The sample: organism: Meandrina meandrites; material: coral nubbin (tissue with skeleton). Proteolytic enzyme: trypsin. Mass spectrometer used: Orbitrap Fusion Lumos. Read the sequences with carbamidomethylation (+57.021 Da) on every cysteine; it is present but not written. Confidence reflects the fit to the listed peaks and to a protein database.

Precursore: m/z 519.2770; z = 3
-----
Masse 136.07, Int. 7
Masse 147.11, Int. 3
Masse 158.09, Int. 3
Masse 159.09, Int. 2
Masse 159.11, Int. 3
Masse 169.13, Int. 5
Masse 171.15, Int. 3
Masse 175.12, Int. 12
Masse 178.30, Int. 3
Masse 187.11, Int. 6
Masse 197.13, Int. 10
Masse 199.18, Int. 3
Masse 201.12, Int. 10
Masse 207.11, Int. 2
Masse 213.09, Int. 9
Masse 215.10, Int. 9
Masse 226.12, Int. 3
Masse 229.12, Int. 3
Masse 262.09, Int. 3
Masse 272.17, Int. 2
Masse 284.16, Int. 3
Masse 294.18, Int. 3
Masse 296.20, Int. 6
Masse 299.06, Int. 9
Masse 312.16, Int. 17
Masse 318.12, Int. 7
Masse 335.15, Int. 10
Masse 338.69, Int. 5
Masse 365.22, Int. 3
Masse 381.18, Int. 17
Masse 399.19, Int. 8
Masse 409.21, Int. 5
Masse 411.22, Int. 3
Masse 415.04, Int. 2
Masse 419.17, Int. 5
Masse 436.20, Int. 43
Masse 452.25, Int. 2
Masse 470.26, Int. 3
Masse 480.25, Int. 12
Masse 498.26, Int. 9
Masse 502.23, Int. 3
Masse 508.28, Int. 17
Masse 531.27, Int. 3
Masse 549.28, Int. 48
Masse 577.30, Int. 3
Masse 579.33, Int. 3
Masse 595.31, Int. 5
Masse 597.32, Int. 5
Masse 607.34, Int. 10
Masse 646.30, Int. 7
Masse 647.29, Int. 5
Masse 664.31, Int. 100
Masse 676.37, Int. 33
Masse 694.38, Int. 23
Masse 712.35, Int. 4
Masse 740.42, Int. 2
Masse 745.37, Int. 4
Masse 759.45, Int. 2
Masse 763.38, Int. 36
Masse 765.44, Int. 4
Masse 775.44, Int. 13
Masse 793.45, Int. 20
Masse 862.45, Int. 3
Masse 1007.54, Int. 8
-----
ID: VPVPDVSVVDLTCR
Est. probability: 0.98
Alternative assignments: -
PTMs: only the fixed ones | Monoisotopic mass: 1554.8076 Da | Error: +1.0 ppm | Intensity explained: 84% | Bonds covered: 11 of 13 | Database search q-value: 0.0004 | Measured neutral mass: 1554.809 Da | Residues the ladder does not order: V1-P2, P4-D5
Assignments:
  664.31 y5
  549.28 y4
  436.20 y3
  763.38 y6
  676.37 b7-H2O
  694.38 b7
  793.45 b8
  508.28 b5
  312.16 internal VPD
  775.44 b8-H2O
  175.12 y1
  335.15 y2
  201.12 internal DL-CO
  607.34 b6
  197.13 b2
  213.09 internal PD
  498.26 internal PDVSV
  215.10 internal DV
  399.19 internal PDVS
  1007.54 b10
  318.12 y2-NH3
  646.30 y5-H2O
  296.20 b3
  187.11 internal VS
  647.29 y5-NH3
  597.32 internal PDVSVV
  595.31 internal PVPDVS
  419.17 y3-NH3
  169.13 a2
  409.21 internal PVPD
  745.37 y6-H2O
  765.44 a8
  411.22 internal VPDV
  262.09 internal TC
  862.45 y7
  159.11 internal VS-CO
  531.27 y4-H2O
  294.18 internal PVP
  229.12 internal DL
  158.09 y1-NH3